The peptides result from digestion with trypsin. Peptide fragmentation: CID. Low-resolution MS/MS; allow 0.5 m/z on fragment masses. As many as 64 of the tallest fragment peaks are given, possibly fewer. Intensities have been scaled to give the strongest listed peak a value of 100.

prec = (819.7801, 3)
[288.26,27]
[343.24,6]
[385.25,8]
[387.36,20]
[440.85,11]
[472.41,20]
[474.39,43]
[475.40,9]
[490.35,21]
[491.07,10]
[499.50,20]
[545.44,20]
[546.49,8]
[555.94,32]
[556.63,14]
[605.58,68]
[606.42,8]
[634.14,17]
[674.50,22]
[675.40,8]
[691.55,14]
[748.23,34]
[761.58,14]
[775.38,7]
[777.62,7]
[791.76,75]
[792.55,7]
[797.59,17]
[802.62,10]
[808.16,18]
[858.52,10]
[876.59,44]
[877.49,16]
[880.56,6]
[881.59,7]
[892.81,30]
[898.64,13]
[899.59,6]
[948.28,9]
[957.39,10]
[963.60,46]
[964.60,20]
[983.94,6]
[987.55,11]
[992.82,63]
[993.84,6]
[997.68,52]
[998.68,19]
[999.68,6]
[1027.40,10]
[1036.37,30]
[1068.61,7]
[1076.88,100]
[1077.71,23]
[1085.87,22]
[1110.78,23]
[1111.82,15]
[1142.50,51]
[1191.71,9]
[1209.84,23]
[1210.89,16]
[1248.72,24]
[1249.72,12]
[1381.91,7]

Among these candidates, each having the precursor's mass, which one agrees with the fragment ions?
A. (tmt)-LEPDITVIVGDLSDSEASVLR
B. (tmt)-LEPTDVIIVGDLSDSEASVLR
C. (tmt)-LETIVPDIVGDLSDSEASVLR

A

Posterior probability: 0.99
Explained peaks:
1076.88	b19-H2O^2+
791.76	b13^2+
605.58	b9^2+
992.82	b17^2+
997.68	b7
1142.50	b20^2+
963.60	y9
876.59	y8
474.39	y4
748.23	b12^2+
555.94	b8^2+
892.81	b15^2+
1036.37	b18^2+
288.26	y2
1248.72	y12
1209.84	b9
1110.78	b8
1085.87	b19^2+
674.50	y6
472.41	b2
964.60	y9 13C
499.50	b7^2+
545.44	y5
387.36	y3
998.68	b7 13C
797.59	b5
634.14	b10^2+
877.49	y8 13C
1210.89	b9 13C
1111.82	b8 13C
761.58	y7
691.55	b11^2+
898.64	b6
1249.72	y12 13C
957.39	b16^2+
858.52	y8-H2O
948.28	b16-H2O^2+
475.40	y4 13C
1191.71	y11
546.49	y5 13C
675.40	y6 13C
881.59	b6-NH3
1381.91	b11
880.56	b6-H2O
343.24	b1
899.59	b6 13C